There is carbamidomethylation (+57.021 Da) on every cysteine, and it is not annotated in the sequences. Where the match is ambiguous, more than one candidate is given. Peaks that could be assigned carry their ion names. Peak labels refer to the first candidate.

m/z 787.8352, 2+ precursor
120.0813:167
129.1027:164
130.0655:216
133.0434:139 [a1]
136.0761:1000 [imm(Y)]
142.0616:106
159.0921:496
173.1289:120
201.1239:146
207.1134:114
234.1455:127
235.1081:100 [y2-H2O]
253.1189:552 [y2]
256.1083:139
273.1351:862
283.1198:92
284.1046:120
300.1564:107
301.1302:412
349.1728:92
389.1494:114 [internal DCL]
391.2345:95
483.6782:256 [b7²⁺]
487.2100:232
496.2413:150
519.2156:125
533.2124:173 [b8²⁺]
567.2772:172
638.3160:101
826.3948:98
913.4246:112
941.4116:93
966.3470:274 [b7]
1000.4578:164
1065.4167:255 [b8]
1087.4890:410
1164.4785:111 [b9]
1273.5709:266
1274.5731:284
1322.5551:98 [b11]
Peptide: CKDCLCEVVSAYA (prob. 65%) / other (prob. 35%)
Observed mass: 1573.656 Da

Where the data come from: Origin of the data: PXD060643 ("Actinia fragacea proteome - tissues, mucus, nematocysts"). The material is from Actinia fragacea. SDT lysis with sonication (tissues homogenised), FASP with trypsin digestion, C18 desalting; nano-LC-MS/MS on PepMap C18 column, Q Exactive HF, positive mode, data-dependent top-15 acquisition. Proteolysis: trypsin. Fragmentation was carried out by HCD, with Q Exactive HF as the instrument.